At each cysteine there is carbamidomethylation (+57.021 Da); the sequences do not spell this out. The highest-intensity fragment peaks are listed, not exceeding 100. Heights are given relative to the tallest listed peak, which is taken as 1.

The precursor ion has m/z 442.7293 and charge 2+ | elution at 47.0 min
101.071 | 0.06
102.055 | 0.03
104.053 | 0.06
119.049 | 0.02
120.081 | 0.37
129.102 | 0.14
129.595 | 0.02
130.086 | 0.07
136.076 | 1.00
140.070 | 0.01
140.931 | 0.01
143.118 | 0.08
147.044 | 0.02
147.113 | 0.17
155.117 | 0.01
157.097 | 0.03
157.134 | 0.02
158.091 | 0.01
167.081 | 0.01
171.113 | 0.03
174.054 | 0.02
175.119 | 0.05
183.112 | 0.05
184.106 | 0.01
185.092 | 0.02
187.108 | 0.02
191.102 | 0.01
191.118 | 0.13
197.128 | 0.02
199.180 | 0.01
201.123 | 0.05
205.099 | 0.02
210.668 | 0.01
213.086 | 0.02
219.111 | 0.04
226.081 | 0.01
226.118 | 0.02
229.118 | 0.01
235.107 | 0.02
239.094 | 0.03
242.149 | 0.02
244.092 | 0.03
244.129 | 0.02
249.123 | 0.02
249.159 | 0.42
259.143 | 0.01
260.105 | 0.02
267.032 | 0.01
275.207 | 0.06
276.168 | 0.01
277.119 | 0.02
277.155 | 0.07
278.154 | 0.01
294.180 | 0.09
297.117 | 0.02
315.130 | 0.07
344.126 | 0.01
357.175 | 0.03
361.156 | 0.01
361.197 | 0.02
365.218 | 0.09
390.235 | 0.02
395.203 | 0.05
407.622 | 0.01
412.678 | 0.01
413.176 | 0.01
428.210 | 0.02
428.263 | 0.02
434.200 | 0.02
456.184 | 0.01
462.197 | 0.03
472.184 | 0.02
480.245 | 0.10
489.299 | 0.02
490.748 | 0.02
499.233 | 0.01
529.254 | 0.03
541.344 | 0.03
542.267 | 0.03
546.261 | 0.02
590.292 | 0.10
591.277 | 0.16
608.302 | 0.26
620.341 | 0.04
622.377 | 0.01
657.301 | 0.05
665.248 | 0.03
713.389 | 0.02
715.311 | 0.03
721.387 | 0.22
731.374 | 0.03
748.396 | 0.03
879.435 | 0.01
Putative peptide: YLQDAFK
Confidence: confident
Formula: C42H61N9O12; Mass error: +0.1 ppm; Backbone bonds with an ion: 6 of 6
Peaks accounted for:
immonium Q: 101.071
immonium F: 120.081
y(1)-H2O: 129.102
y(1)-NH3: 130.086
immonium Y: 136.076
y(1): 147.113
int AF-CO: 191.118
int AF: 219.111
int LQ: 242.149
int QD: 244.092
a(2): 249.159
b(2)-H2O: 259.143
y(2)-H2O: 276.168
b(2): 277.155
y(2): 294.180
int QDA: 315.130
int LQD: 357.175
y(6)++: 361.197
y(3): 365.218
int LQDA: 428.210
int QDAF: 462.197
y(4): 480.245
y(5)-H2O: 590.292
b(5): 591.277
y(5): 608.302
y(6): 721.387

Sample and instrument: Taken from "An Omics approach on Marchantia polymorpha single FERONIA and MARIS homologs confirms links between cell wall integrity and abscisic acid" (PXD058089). This one is from Marchantia polymorpha. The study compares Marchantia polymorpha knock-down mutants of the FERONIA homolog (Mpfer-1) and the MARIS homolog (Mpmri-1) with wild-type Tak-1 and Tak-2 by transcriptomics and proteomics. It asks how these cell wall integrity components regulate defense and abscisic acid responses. Peptides were generated by digestion with trypsin. For these measurements the instrument was Q Exactive Plus and fragmentation was done by HCD.